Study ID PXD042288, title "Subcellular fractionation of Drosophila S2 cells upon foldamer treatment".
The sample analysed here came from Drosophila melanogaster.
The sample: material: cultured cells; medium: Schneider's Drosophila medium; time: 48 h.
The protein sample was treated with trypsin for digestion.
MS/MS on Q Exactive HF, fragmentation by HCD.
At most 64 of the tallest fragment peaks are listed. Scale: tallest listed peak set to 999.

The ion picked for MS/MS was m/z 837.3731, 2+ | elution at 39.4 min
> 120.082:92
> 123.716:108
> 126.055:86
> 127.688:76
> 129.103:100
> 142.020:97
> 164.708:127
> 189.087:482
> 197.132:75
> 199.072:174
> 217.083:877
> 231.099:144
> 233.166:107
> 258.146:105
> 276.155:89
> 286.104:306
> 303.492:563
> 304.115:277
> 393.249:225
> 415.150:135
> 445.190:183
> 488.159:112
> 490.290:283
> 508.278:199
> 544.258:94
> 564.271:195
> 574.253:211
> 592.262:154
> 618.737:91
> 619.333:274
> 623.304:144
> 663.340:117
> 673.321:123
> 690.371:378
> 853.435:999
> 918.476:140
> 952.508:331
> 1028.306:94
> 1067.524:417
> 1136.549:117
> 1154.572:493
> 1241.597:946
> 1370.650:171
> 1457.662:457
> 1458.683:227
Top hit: SESESSDVYAETLEK
Probability correct: 99%
Runners-up: nothing close
Modified residues: none | Formula: C69H108N16O32 | Calculated monoisotopic mass: 1672.7316 Da | Error: +0.1 ppm | Share of listed intensity explained: 68% | Backbone bonds with an ion: 11 of 14 | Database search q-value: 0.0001 | Protein match: Uroporphyrinogen-III synthase (Uros1, Q9W3B3) | Position in protein: 13-27 | Measured neutral mass: 1672.732 Da | Stretches of unproven order: S1-E2, T12-L13, E14-K15
Marked peaks:
  276.155 y2
  490.290 y4
  619.333 y5
  690.371 y6
  853.435 y7
  952.508 y8
  1067.524 y9
  1154.572 y10
  1241.597 y11
  1370.650 y12
  1457.662 y13
  217.083 b2
  304.115 b3
  129.103 y1-H2O
  258.146 y2-H2O
  1136.549 y10-H2O
  199.072 b2-H2O
  286.104 b3-H2O
  415.150 b4-H2O
  189.087 a2
  231.099 int ET